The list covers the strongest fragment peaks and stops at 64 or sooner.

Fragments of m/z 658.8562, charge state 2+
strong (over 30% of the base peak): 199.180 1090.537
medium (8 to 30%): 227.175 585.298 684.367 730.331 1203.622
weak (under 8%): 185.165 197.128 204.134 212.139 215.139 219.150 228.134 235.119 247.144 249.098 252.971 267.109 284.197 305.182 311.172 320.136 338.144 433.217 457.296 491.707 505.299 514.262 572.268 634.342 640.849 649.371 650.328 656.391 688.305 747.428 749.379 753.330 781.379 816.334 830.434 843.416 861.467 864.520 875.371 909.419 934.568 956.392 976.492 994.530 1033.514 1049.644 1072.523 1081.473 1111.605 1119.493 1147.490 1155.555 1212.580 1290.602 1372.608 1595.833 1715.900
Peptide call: IIGGDNLESLTGK
Estimated confidence: very strong, 99%
Not ruled out: -
Precursor error: -0.4 ppm
Source protein: Hypoxanthine phosphoribosyltransferase (NEMVEDRAFT_v1g131270, A7STM7)
Location: 106-118
Peak annotations:
204.134 y2
305.182 y3
505.299 y5
634.342 y6
747.428 y7
861.467 y8
976.492 y9
1033.514 y10
1090.537 y11
1203.622 y12
227.175 b2
284.197 b3
1072.523 y11-18
199.180 a2
197.128 internal LT-18
215.139 internal LT
228.134 internal NL

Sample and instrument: The sample comes from Nematostella vectensis. The proteins had been digested by trypsin. Instrument for these spectra: Q Exactive. The peak lists were processed by MaxQuant, which moves fragments of known charge to their 1+ m/z.